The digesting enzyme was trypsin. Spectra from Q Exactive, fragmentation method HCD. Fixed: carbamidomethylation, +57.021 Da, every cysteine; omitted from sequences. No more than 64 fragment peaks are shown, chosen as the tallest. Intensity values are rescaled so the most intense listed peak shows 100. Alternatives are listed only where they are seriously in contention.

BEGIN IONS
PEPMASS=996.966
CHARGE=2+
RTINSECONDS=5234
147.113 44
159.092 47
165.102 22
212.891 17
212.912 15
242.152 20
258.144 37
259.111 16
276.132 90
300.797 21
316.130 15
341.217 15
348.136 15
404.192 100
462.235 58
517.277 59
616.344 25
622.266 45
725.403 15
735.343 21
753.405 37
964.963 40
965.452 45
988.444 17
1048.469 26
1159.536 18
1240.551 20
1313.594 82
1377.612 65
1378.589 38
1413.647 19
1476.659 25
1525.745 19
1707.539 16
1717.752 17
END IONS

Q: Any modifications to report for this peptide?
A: Yes, this peptide carries oxidation on M8.

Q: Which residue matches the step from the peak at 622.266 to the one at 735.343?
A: The distance between the peaks is 113.077, which fits the residue mass of leucine or isoleucine (L/I), 113.084.

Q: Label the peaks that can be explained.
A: 147.113 y1+ +K | 462.235 y3+ +WE | 622.266 y4+ +C | 735.343 y5+ +L | 1476.659 y11+ | 276.132 b2+ +FQ | 404.192 b3+ +Q | 517.277 b4+ +L | 616.344 b5+ +V | 753.405 b6+ +H | 258.144 y2-H2O+ | 1313.594 y10-CH4SO+ | 1525.745 y12-CH4SO+ | 259.111 b2-NH3+ | 242.152 int QL | 316.130 int WE | 341.217 int QLV | 159.092 imm. W

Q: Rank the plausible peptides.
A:
* FQQLVHQM[Oxidation]TELCWEK (99%)

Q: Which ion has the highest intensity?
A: mz=404.192; ion=b3+; description=the first 3 residues (FQQ), charge 1+

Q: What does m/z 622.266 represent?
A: At m/z 622.266: y4+, corresponding to the last 4 residues (CWEK), charge 1+.